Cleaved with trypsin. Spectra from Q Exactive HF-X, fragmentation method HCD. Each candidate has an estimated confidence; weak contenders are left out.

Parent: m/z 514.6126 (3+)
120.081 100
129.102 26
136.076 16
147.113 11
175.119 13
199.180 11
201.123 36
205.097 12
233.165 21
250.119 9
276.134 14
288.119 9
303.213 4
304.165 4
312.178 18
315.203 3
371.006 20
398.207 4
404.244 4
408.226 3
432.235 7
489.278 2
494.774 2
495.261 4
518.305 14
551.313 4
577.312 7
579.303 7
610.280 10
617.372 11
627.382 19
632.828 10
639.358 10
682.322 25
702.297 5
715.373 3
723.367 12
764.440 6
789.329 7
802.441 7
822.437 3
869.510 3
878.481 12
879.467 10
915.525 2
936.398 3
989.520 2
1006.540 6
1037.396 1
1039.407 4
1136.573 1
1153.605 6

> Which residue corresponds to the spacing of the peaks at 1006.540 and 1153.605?
The interval measures 147.065 and matches phenylalanine (F), residue mass 147.068.

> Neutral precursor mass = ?
By the relation M = (m/z − 1.00728) × 3, M is 1540.816 Da.

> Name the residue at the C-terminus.
The residue is lysine (K).

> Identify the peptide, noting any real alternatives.
IFQFQNFVNTRK
How sure: near certain, 99%
Other candidates: none found

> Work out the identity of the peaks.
{"y1+ +K": 147.113, "y2+ +R": 303.213, "y4+ +NT": 518.305, "y5+ +V": 617.372, "y6+ +F": 764.440, "y7+ +N": 878.481, "y8+ +Q": 1006.540, "y9+ +F": 1153.605, "y9++": 577.312, "y1-H2O+": 129.102, "y8-NH3+": 989.520, "y8-H2O++": 494.774, "y8-NH3++": 495.261, "y9-NH3+": 1136.573, "y10-NH3++": 632.828, "a2+": 233.165, "immonium F": 120.081}

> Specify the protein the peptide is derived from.
Pre-rRNA-processing protein TSR1 homolog (Tsr1, Q5SWD9), residues 526 to 537.